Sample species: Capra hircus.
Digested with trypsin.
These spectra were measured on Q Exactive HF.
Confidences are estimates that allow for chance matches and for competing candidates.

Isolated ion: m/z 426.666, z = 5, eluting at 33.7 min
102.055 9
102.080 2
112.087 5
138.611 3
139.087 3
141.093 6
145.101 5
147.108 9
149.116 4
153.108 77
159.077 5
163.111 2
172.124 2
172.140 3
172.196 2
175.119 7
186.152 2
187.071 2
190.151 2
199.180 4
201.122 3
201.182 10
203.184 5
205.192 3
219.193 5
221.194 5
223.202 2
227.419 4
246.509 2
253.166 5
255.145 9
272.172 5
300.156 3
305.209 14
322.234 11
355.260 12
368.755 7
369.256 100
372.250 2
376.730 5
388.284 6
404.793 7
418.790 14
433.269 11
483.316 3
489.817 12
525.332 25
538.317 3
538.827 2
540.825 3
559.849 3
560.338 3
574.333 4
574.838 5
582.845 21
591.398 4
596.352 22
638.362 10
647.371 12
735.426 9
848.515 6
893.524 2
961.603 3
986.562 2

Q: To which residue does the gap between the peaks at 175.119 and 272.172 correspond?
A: A difference of 97.053 is observed; it matches proline (P), residue mass 97.053.

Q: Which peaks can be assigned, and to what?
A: y1 = 175.119, y2 = 272.172, y5 = 596.352, y6^2+ = 376.730, y7^2+ = 433.269, y8^2+ = 489.817, y9^2+ = 525.332, y10^2+ = 582.845, y11^2+ = 647.371, b1^2+ = 369.256, b2^2+ = 418.790, b3^2+ = 483.316, b4^2+ = 540.825, y2-NH3 = 255.145, y6-NH3 = 735.426, y7-NH3 = 848.515, y8-NH3 = 961.603, y10-NH3^2+ = 574.333, y11-H2O^2+ = 638.362, internal N[Deamidated]A-CO = 159.077, internal N[Deamidated]A = 187.071, internal N[Deamidated]AL = 300.156, imm. E = 102.055, imm. R-NH3 = 112.087, y10-NH3^2+ M+1 = 574.838

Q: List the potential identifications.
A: [iTRAQ8plex]-K[iTRAQ8plex]VEN[Deamidated]ALIRPINPR
How sure: 0.98